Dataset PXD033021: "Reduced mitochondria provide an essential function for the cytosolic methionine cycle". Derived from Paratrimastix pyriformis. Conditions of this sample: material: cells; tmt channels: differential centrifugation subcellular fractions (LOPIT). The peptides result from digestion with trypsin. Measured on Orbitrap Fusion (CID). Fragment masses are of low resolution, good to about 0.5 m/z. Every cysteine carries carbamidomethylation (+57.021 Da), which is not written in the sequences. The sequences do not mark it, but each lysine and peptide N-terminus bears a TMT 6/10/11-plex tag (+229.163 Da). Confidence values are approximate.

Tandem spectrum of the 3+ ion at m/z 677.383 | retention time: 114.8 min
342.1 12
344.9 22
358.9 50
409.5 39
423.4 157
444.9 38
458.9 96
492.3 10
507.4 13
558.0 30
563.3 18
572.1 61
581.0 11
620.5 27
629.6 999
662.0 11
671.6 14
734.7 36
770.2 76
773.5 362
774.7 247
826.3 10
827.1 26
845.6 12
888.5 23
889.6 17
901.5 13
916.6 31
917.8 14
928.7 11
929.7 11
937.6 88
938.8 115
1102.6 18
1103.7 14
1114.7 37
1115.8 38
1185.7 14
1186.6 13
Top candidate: KEEAPEDPLALFGR (0.99)
PTMs: only the fixed ones
Molecular formula: C86[13C]8H150N20[15N]2O27
Calculated monoisotopic mass: 2029.1250 Da
Explained intensity: 71%
Cleavages seen: 7 of 13
Protein match: Methionyl-tRNA synthetase (PAPYR_8011, A0ABQ8UIQ8)
Protein positions: 124-137
Organism: Paratrimastix pyriformis
Precursor neutral mass: 2029.127 Da
Residues whose order the peaks leave open: K1-E2, P5-E6, P8-L9, L11-R14
Peak assignments:
* 773.5 = y7
* 888.5 = y8
* 444.9 = y8²⁺
* 558.0 = y10²⁺
* 358.9 = b2²⁺
* 845.6 = b3
* 423.4 = b3²⁺
* 916.6 = b4
* 458.9 = b4²⁺
* 572.1 = b6²⁺
* 629.6 = b7²⁺
* 734.7 = b9²⁺
* 770.2 = b10²⁺
* 620.5 = b7-H2O²⁺
* 917.8 = b4+i